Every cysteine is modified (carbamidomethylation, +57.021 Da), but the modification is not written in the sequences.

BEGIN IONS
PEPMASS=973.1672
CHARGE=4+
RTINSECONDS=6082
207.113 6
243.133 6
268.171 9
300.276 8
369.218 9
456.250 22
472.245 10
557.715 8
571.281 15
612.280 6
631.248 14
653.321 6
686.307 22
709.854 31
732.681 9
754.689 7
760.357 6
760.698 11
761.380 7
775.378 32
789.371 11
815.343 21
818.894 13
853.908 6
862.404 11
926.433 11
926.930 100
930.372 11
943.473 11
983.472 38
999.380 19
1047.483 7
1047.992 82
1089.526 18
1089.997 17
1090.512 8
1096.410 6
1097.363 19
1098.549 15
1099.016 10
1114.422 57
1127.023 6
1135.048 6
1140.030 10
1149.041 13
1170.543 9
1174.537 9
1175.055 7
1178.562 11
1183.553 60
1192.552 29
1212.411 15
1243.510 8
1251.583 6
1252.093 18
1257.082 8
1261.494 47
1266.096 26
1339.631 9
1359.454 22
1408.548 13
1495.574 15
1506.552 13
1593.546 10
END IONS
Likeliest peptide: R(+6.02)R(+6.02)EPGGYDSSSTLMSSELETTSFFDS(+79.97)DEDDSTSR(+6.02)
Confidence: 99%
Competing matches: none found
Mass error: +2.7 ppm
Intensity explained: 82%
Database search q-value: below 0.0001
Taxon: Homo sapiens
Precursor neutral mass: 3888.640 Da
Order taken from the database: R1-D8, S9-T12, S33-R34
Interpreted peaks: {"243.13": "int EL", "268.17": "y2", "369.22": "y3", "456.25": "y4", "472.25": "b8++", "557.72": "y10-H3PO4++", "571.28": "y5", "631.25": "y11-H3PO4++", "653.32": "b12++", "686.31": "y6", "709.85": "b13++", "732.68": "b20+++", "775.38": "b14++", "815.34": "y7", "818.89": "b15++", "853.91": "b16-NH3++", "862.40": "b16++", "926.93": "b17++", "930.37": "y8", "943.47": "b8", "983.47": "b18++", "999.38": "y9-H3PO4", "1047.99": "b19++", "1089.53": "b20-H2O++", "1090.00": "b20-NH3++", "1097.36": "y9", "1114.42": "y10-H3PO4", "1140.03": "b21-H2O++", "1149.04": "b21++", "1183.55": "b22-H2O++", "1192.55": "b22++", "1212.41": "y10", "1257.08": "b23-H2O++", "1261.49": "y11-H3PO4", "1266.10": "b23++", "1339.63": "b24++", "1359.45": "y11", "1408.55": "y12-H3PO4", "1495.57": "y13-H3PO4", "1506.55": "y12", "1593.55": "y13"}

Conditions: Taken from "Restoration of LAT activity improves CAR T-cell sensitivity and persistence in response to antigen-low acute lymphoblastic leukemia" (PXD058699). Sample from Homo sapiens. Sample details: strain: Jurkat (CD22BBz CAR clone) co-incubated with NALM6; material: cells; time: 15 min co-incubation; extract: phosphopeptides (TiO2 and Fe-NTA enrichment); fraction: high pH fraction 5. The peptides result from digestion with trypsin. These are HCD spectra acquired on Q Exactive HF-X.